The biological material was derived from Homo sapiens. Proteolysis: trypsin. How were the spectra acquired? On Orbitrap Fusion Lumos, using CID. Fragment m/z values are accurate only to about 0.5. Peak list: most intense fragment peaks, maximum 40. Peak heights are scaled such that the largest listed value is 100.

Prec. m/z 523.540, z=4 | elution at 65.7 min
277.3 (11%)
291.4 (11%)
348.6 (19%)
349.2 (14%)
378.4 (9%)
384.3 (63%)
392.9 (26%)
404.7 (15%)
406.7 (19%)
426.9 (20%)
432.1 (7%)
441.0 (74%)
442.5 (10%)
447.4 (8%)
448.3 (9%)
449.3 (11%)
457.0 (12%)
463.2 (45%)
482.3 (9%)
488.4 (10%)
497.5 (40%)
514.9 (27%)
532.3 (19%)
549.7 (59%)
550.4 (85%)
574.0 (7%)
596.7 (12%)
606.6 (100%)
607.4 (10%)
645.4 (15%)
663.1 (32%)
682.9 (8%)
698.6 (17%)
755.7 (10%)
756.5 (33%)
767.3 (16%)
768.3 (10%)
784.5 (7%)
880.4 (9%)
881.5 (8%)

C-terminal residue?
Lysine, written K.

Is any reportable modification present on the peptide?
Yes, as follows: a TMT 6/10/11-plex tag on the N-terminus and a TMT 6/10/11-plex tag on K14.

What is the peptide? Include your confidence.
[TMT6plex]-HDVDALLWQPHSSK[TMT6plex] - confident, 99%

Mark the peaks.
b3^2: 291.4
b4^2: 348.6
b5^2: 384.3
y5^2: 392.9
y8^3: 404.7
b6^2: 441.0
y9^3: 442.5
y2: 463.2
b2: 482.3
b7-18^2: 488.4
b7^2: 497.5
b11^3: 514.9
y3-18: 532.3
y7^2: 549.7
y3: 550.4
y8^2: 606.6
b9-18^2: 645.4
y9^2: 663.1
y10^2: 698.6
y11^2: 755.7
b5: 767.3
b5+i: 768.3
y5: 784.5
b6: 880.4